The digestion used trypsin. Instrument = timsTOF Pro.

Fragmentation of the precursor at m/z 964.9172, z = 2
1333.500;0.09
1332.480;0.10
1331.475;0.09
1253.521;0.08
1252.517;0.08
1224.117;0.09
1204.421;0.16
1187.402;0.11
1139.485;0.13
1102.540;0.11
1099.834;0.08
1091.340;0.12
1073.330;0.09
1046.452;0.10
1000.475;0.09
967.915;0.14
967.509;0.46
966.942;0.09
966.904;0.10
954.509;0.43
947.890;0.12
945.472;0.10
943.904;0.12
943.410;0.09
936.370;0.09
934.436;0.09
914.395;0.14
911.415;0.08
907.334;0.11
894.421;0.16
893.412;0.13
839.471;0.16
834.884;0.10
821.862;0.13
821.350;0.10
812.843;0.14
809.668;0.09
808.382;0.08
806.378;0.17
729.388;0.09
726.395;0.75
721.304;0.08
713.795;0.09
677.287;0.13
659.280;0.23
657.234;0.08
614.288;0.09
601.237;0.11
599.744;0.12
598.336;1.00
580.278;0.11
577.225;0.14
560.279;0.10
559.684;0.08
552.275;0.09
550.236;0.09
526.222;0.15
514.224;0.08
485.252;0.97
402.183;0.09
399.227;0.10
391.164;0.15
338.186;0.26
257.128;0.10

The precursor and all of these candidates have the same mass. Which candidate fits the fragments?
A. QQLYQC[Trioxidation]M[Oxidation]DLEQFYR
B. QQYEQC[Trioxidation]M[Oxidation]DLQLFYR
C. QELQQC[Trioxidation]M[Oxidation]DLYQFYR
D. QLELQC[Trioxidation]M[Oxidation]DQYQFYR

The answer is QQYEQC[Trioxidation]M[Oxidation]DLQLFYR, option B. Matches among the b and y ions: 3 for A, 10 for B, 2 for C and 2 for D.

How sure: 0.90
Peak annotations:
  338.186 y2 +YR
  485.252 y3 +F
  598.336 y4 +L
  726.395 y5 +Q
  839.471 y6 +L
  954.509 y7 +D
  1252.517 y9 +C[Trioxidation]M[Oxidation]
  257.128 b2 +QQ
  677.287 b5 +YEQ
  1331.475 b10
  402.183 b3-H2O
  659.280 b5-H2O
  1073.330 b8-NH3
  1253.521 y9 isotope
  1332.480 b10 isotope